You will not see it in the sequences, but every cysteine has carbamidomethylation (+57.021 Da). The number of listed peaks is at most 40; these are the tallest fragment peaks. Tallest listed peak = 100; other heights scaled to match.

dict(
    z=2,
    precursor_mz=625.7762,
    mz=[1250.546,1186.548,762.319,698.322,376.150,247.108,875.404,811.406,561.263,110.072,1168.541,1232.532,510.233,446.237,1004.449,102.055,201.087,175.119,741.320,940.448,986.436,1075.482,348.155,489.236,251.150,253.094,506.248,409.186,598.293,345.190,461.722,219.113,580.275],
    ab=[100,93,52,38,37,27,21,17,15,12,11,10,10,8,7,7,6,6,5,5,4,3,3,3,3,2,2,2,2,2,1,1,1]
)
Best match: [Formyl]-FAELHDTSM[Oxidation]R (prob. 90%)
PTMs: formylation on the N-terminus and oxidation on M9
Calculated monoisotopic mass: 1249.5397 Da
Error: -1.5 ppm
Explained intensity: 74%
Bonds covered: 7 of 9
Observed mass: 1249.538 Da
Explained peaks: 102.06 E immonium | 110.07 H immonium | 175.12 y1 | 219.11 a2 | 247.11 b2 | 345.19 y3-CH4SO | 348.16 a3 | 376.15 b3 | 409.19 y3 | 446.24 y4-CH4SO | 489.24 b4 | 510.23 y4 | 561.26 y5-CH4SO | 698.32 y6-CH4SO | 741.32 b6 | 762.32 y6 | 811.41 y7-CH4SO | 875.40 y7 | 940.45 y8-CH4SO | 986.44 y8-H2O | 1004.45 y8 | 1075.48 y9 | 1250.55 precursor

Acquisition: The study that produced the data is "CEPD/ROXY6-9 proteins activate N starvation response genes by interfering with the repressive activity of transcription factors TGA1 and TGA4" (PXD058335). Taxonomy: Arabidopsis thaliana. Experimental condition: strain: Col-0; material: root; treatment: biotin 150 µM, 1 h; extract: streptavidin pull-down of biotinylated proteins. Digestion was done with trypsin. These spectra were measured on Q Exactive HF. The software merged each recognised isotope cluster into one peak at charge 1.